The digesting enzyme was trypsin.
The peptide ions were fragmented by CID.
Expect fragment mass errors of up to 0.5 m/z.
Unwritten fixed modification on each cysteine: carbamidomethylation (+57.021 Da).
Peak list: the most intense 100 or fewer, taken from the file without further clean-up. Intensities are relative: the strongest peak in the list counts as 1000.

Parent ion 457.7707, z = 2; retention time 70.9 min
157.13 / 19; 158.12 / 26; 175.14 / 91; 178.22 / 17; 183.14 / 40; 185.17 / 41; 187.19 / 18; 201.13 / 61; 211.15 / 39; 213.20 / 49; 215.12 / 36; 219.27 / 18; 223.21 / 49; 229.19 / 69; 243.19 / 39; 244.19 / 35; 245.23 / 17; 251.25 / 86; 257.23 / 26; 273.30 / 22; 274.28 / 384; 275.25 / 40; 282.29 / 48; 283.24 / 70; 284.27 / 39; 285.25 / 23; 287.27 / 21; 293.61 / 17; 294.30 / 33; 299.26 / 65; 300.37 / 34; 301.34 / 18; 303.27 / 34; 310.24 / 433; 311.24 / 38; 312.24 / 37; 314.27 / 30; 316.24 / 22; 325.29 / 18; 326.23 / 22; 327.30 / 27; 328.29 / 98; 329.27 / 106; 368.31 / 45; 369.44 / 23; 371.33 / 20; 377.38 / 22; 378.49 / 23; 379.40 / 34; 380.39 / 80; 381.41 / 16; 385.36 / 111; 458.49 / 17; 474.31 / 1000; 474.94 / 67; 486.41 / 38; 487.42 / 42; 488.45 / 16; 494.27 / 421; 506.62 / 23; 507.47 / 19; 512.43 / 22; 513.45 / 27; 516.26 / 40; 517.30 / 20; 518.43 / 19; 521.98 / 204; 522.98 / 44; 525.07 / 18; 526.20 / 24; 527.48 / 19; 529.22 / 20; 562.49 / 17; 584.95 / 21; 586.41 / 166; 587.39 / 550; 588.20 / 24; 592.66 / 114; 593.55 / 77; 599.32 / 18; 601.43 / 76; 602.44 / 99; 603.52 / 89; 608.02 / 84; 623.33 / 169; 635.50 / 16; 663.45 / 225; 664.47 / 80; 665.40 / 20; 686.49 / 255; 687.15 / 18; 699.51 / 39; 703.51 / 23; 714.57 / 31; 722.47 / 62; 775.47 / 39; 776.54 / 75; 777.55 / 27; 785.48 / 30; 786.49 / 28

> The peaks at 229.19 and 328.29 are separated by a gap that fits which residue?
For a gap of 99.10, the match is valine (V), with residue mass 99.07.

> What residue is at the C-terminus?
Arginine, i.e. R.

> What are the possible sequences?
#1 EVVLAEVR (confident, 99%)

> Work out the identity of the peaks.
158.12 y1-17, 175.14 y1, 201.13 a2, 211.15 b2-18, 229.19 b2, 257.23 y2-17, 274.28 y2, 310.24 b3-18, 328.29 b3, 385.36 y3-18, 474.31 y4, 494.27 b5-18, 512.43 b5, 587.39 y5, 588.20 y5 M+1, 623.33 b6-18, 686.49 y6, 722.47 b7-18, 785.48 y7